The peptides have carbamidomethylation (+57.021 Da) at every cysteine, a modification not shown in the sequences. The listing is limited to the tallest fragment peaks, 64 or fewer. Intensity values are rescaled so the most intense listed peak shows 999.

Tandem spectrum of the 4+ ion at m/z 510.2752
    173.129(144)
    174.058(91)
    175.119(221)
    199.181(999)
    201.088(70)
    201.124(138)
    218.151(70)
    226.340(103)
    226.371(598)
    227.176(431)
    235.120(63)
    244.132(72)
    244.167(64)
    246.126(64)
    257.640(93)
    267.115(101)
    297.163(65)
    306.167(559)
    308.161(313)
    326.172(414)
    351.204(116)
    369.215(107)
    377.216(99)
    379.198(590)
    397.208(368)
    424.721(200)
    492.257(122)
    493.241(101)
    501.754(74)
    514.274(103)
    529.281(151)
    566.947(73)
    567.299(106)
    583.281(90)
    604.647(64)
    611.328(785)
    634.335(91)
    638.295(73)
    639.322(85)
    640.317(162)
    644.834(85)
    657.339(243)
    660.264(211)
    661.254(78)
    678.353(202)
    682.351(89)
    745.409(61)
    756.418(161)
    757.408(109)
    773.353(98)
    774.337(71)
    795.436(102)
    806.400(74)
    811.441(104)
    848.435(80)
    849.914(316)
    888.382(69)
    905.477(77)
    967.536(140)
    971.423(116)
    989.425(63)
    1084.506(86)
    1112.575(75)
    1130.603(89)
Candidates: {"LLISDTQHYGVTVPHTTR": 0.99}
Formula: C90H144N26O28 | Calculated mass: 2037.0643 Da | Backbone bonds with an ion: 11 of 17 | Protein: MAGUK p55 subfamily member 7 (MPP7, Q5T2T1) | Protein positions: 388-405 | Precursor neutral mass: 2037.072 Da | Residues whose order the peaks leave open: D5-Q7, G10-V11, T12-V13
Fragment annotation: 175.119 y(1), 199.181 a(2), 227.176 b(2), 257.640 y(4)++, 297.163 y(5)-H2O++, 306.167 y(5)++, 377.216 y(3), 514.274 y(4), 566.947 y(15)+++, 604.647 y(16)+++, 611.328 y(5), 634.335 y(11)++, 806.400 y(14)++, 811.441 y(7), 849.914 y(15)++, 967.536 y(9), 1130.603 y(10)

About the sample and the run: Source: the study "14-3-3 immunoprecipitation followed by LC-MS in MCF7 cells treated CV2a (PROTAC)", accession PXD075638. The sample was obtained from Homo sapiens. The study tests whether a molecular glue-based PROTAC (CV2a), linking a 14-3-3/ERα stabilizer to a VHL ligand, stabilizes the 14-3-3/ERα complex in cells. MCF7 cells were treated with vehicle (DMSO) or 10 µM CV2a for 6 or 24 h, and endogenous 14-3-3 was immunoprecipitated and its interactors were profiled by label-free LC-MS/MS. Sample details: strain: MCF7; material: cells; extract: pan-14-3-3 immunoprecipitation. Enzyme used for proteolysis: trypsin. Tandem mass spectra were obtained on Orbitrap Exploris 480 by means of HCD fragmentation.